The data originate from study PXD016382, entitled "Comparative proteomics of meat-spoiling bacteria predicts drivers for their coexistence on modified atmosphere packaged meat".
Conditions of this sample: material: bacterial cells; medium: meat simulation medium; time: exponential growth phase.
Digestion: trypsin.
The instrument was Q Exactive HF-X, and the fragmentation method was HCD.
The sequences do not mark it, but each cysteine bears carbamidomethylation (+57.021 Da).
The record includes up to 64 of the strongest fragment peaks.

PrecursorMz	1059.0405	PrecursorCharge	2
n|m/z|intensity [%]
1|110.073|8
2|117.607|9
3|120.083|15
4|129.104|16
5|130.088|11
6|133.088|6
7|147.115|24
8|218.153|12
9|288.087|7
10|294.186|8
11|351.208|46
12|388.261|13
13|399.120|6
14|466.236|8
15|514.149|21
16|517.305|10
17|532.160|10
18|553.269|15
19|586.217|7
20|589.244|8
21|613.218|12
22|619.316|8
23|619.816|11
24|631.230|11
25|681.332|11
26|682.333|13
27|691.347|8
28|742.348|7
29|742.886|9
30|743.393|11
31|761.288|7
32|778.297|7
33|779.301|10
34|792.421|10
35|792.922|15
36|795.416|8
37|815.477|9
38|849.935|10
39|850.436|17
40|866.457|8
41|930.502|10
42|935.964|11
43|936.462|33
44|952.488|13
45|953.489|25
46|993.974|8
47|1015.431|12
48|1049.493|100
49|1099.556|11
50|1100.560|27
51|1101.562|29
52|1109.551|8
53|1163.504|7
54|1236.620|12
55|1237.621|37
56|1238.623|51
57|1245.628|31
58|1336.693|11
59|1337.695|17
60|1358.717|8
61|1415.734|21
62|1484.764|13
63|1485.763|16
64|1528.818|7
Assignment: ISNNCLGLWEDGQIEGIAK (almost certain, 99%)
PTMs: only the fixed ones
Molecular formula: C91H145N25O31S
Monoisotopic mass: 2116.0259 Da
Explained intensity: 19%
Backbone bonds with an ion: 10 of 18
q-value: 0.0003
Protein: NADH:flavin oxidoreductase/NADH oxidase (yqjM, A0A1D2KKF0)
Location: 69-87
Measured neutral mass: 2116.066 Da
Stretches of unproven order: I1-C5, W9-E10, G12-I14, G16-I17
Peaks accounted for: 129.104 -> y1-18, 130.088 -> y1-17, 147.115 -> y1, 218.153 -> y2, 388.261 -> y4, 517.305 -> y5, 589.244 -> b5, 815.477 -> y8, 930.502 -> y9, 993.974 -> y18-17^2, 1245.628 -> y11, 1358.717 -> y12, 1415.734 -> y13, 1528.818 -> y14